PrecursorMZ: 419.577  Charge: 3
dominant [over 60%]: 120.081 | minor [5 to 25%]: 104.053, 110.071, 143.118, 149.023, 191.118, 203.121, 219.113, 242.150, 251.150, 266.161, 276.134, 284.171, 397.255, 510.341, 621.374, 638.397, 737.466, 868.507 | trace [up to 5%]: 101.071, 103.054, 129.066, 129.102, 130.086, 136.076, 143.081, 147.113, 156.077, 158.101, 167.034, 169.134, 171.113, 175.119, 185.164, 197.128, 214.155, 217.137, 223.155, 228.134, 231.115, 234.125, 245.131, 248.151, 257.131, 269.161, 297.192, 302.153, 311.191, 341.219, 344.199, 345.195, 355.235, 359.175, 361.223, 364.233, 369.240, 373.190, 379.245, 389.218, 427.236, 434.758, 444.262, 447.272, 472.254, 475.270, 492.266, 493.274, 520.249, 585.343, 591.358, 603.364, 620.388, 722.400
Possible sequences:
- FAGLMVQLLHK, probability 99%
Molecular formula: C59H97N15O13S; Calculated monoisotopic mass: 1255.7111 Da; Bonds covered: 9 of 10; Observed mass: 1255.709 Da; Order not shown by the fragments: F1-A2
Annotated peaks:
ion	m/z
Imm-Q	101.071
Imm-M	104.053
Imm-H	110.071
Imm-F	120.081
internal AG	129.066
y1-H2O	129.102
y1-NH3	130.086
internal GL-CO	143.118
y1	147.113
internal GL	171.113
a2	191.118
internal MV-CO	203.121
internal QL-CO	214.155
internal LM-CO	217.137
b2	219.113
internal LH-CO	223.155
internal VQ	228.134
internal MV	231.115
internal QL	242.150
internal LM	245.131
internal LH	251.150
y2-H2O	266.161
b3	276.134
y2	284.171
internal GLM	302.153
y5-NH3^2+	311.191
internal VQL	341.219
internal LMV	344.199
internal QLL	355.235
internal MVQ	359.175
a4	361.223
internal LLH	364.233
y6^2+	369.240
internal AGLM	373.190
y3-H2O	379.245
b4	389.218
y3	397.255
y7^2+	434.758
y4	510.341
y5-NH3	621.374
y5	638.397
y6	737.466
y7	868.507

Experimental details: Origin (species): Drosophila melanogaster. The sample was digested using trypsin. Instrument = Q Exactive; fragmentation = HCD.